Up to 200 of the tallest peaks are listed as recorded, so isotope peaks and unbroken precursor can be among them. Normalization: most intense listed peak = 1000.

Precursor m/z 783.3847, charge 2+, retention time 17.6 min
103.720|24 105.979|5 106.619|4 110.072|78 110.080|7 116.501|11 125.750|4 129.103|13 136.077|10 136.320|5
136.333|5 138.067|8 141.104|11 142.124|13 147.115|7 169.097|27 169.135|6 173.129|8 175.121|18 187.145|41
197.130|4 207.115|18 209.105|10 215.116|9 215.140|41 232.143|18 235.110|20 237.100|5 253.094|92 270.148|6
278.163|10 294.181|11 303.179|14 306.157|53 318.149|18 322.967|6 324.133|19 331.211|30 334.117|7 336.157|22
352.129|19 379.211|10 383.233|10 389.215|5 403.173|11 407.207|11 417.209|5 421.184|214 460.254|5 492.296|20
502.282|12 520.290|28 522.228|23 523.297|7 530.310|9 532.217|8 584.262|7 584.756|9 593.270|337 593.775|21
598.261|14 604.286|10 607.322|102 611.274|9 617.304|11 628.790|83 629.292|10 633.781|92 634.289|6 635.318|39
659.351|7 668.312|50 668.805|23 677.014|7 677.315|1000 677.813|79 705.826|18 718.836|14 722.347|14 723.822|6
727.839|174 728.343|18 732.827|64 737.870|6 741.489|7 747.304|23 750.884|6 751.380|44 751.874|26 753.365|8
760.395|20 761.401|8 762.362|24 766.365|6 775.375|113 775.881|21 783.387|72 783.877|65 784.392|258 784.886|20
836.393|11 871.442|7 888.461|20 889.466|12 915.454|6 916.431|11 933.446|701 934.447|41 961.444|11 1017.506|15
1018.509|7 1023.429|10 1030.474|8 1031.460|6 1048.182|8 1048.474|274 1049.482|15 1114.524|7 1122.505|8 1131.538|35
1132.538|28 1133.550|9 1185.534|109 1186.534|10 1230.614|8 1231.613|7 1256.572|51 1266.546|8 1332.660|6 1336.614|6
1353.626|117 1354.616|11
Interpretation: AYTVNEQTENIGAR - 90%
Molecular formula: C65H104N20O25
Calculated monoisotopic mass: 1564.7481 Da
Bond coverage: 10 of 13
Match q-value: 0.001
Order not fixed by the main ion series: A1-Y2, N10-I11, G12-A13
Peak annotations: 136.077 -> Imm-Y, 175.121 -> y1, 207.115 -> a2, 235.110 -> b2, 303.179 -> y3, 318.149 -> b3-H2O, 336.157 -> b3, 417.209 -> b4-H2O, 530.310 -> y5, 659.351 -> y6, 760.395 -> y7, 761.401 -> y7 M+1, 783.387 -> parent++, 871.442 -> y8-NH3, 888.461 -> y8, 889.466 -> y8 M+1, 1017.506 -> y9, 1018.509 -> y9 M+1, 1114.524 -> y10-NH3, 1131.538 -> y10, 1132.538 -> y10 M+1, 1133.550 -> y10 M+2, 1230.614 -> y11, 1231.613 -> y11 M+1

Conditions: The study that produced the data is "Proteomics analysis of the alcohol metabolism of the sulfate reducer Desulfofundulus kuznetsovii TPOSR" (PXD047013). Organism(s): Desulfofundulus sp. TPOSR. Sample details: strain: TPOSR (DSM 110707); genome: GCF_011393055.1; material: cells; treatment: lactate (20 mM) as electron donor; time: mid-exponential phase. Proteolysis was carried out with trypsin. Recorded with HCD fragmentation (instrument: Orbitrap Exploris 480).